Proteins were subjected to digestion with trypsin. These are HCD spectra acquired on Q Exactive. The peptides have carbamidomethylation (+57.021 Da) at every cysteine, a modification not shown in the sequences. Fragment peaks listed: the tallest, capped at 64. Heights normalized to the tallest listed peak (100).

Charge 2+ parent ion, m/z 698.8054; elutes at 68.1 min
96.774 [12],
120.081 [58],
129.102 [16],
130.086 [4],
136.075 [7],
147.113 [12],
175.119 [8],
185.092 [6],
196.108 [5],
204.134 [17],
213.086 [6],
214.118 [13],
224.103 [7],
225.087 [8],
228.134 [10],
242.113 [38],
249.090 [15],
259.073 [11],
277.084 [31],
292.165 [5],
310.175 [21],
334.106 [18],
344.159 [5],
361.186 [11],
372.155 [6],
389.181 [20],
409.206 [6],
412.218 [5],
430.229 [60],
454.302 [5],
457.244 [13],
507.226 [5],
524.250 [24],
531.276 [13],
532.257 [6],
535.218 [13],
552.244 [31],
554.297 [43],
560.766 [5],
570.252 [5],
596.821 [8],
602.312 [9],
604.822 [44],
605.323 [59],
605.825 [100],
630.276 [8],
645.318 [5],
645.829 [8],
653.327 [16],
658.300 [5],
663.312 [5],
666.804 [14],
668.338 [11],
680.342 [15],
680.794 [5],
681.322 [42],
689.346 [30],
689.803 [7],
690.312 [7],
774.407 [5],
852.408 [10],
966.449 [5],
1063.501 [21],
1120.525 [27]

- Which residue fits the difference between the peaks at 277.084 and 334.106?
  Taking the difference yields 57.022, in agreement with glycine (G), residue mass 57.021.

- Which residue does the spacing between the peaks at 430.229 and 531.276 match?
  gap=101.047; residue=threonine (T); residue mass=101.048

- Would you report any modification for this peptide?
  Modified: yes (oxidation on M1).

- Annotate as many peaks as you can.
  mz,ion
430.229,y4
277.084,b2
689.346,y7
1120.525,y11
1063.501,y10
334.106,b3
204.134,y2
129.102,y1-H2O
249.090,a2
666.804,p-CH4SO++
531.276,y5
147.113,y1
259.073,b2-H2O
852.408,y8
602.312,y6
136.075,Imm-Y
689.803,p-H2O++
532.257,y10++
213.086,b2-CH4SO
560.766,y11++
412.218,y4-H2O
966.449,y9
130.086,y1-NH3

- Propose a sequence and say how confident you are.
  1) M[Oxidation]EGPNYSATPEGK (confidence 99%)

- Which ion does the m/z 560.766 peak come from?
  At m/z 560.766 the ion is y11++, which denotes the last 11 residues (GPNYSATPEGK), charge 2+.

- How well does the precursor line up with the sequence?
  m/z calculated: 698.8061. Resulting error: -1.0 ppm.

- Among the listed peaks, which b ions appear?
  b2 and b3.